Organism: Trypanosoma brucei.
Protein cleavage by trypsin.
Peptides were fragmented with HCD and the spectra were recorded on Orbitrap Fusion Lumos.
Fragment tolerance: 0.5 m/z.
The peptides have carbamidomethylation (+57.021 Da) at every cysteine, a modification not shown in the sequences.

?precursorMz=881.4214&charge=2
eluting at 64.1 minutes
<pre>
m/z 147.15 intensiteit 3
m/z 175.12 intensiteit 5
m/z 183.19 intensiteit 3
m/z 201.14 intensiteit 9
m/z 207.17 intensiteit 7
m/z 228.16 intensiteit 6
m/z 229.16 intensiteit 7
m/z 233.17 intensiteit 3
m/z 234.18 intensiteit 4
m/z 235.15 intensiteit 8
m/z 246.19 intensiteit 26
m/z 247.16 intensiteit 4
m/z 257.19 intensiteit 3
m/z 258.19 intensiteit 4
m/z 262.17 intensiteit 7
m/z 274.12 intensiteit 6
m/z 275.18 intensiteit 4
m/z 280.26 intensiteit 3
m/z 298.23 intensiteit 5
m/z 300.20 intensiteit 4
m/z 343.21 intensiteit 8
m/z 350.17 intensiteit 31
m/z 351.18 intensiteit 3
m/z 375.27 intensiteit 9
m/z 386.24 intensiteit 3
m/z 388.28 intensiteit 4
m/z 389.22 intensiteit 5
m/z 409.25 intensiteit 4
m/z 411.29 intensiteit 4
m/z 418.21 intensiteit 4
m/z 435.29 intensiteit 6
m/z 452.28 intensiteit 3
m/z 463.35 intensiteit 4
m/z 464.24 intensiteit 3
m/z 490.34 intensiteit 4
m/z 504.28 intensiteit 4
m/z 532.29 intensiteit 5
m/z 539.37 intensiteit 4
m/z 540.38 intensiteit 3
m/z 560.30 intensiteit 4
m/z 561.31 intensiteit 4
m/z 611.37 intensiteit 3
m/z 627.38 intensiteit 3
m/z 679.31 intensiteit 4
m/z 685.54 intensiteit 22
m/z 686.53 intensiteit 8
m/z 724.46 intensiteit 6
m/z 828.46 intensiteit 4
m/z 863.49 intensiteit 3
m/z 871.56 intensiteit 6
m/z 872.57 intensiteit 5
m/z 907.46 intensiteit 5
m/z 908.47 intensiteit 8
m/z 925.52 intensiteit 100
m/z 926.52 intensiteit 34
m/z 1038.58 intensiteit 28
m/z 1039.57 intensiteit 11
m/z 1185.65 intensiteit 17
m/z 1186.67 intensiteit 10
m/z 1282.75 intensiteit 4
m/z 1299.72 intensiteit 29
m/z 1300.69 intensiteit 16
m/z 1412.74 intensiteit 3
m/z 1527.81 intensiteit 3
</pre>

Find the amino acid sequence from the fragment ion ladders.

With m/z 881.4214 and charge 2+, the precursor has a neutral mass of 1760.828 Da.

y series read C-terminus first; origin at water plus a proton (19.018):
y1 175.12: +156.10 = R
y2 262.17: +87.05 = S
y3 409.25: +147.08 = F
y5 627.38: +218.13 = possibly A + F, or A + M(+15.99), or M + S (order not shown)
y7 828.46: +201.08 = possibly N + S (order not shown)
y8 925.52: +97.06 = P
y9 1038.58: +113.06 = L/I
y10 1185.65: +147.07 = F
y11 1299.72: +114.07 = N
y12 1412.74: +113.02 = L/I
y13 1527.81: +115.07 = D
The last y ion falls 234.03 short of MH+, which corresponds to possibly A + Y, or F + S, or H + P, or M(+15.99) + S (order not shown)

We read the b series from the N-terminus, starting from a proton (1.007):
b2 235.15: +234.14 = possibly A + Y, or F + S, or H + P, or M(+15.99) + S (order not shown)
b3 350.17: +115.02 = D

Putting the steps together: (234.14 Da)DLNFLP(201.08 Da)(218.13 Da)FSR. This is not a full sequence. Leu and Ile weigh the same, so both are written L.

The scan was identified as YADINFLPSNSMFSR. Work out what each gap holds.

YA weighs 234.100, for the gap of 234.14.
SN weighs 201.075, for the gap of 201.08.
SM weighs 218.073, for the gap of 218.13.
Calculated mass 1760.819 Da; observed 1760.828 Da.

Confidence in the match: 99%
Ions assigned: y1+ at 175.12 | a2+ at 207.17 | b2+ at 235.15 | y2+ at 262.17 | b3+ at 350.17 | b3+ iso1 at 351.18 | y3+ at 409.25 | a4+ at 435.29 | b5-NH3+ at 560.30 | y5+ at 627.38 | y7+ at 828.46 | y8-H2O+ at 907.46 | y8-NH3+ at 908.47 | y8+ at 925.52 | y8+ iso1 at 926.52 | y9+ at 1038.58 | y9+ iso1 at 1039.57 | y10+ at 1185.65 | y10+ iso1 at 1186.67 | y11-NH3+ at 1282.75 | y11+ at 1299.72 | y11+ iso1 at 1300.69 | y12+ at 1412.74 | y13+ at 1527.81